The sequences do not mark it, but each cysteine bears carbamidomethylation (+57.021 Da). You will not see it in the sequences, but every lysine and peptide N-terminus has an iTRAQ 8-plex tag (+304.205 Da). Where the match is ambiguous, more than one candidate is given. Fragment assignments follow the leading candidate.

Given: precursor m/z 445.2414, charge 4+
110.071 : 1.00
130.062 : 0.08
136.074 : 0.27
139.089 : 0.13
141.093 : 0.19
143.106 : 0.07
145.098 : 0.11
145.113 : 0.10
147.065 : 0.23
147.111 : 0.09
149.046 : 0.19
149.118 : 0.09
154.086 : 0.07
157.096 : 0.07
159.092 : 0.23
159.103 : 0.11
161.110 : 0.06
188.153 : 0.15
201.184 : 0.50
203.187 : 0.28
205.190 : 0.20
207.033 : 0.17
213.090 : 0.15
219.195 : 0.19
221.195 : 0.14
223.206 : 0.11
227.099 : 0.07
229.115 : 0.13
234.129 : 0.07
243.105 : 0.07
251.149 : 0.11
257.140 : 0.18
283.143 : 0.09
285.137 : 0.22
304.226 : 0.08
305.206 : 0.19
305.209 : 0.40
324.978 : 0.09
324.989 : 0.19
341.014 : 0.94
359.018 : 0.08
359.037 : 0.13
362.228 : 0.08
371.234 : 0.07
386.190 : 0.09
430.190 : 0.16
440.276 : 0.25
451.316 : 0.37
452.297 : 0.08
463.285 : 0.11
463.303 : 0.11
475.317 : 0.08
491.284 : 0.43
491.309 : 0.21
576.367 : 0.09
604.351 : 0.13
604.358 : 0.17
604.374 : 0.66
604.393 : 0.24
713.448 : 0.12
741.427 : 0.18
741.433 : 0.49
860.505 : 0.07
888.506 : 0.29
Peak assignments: y1 +K (451.316), b2 +WL (604.374), b3 +H (741.433), b4 +F (888.506), a4 (860.505), imm(H) (110.071), imm(Y) (136.074), imm(W) (159.092), cleaved tag (305.209)
Top candidate: WLHFYEM[Oxidation]K
Confidence: 0.99
Alternatives: none
Molecular formula: C71[13C]14H124N18[15N]2O19S | Precursor error: -6.6 ppm | Protein match: Chromosome 11 open reading frame 54 (CD1H11orf54, A0ABI7XIT2) | Organism: Felis catus | Measured neutral mass: 1776.936 Da | Residues the ladder does not order: W1-L2, Y5-M7

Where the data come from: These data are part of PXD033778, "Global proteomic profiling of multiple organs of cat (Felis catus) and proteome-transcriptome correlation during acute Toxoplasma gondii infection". Organism(s): Felis catus. Conditions of this sample: time: 7 days post-infection. The sample was digested using trypsin. Analysis was carried out on TripleTOF 5600.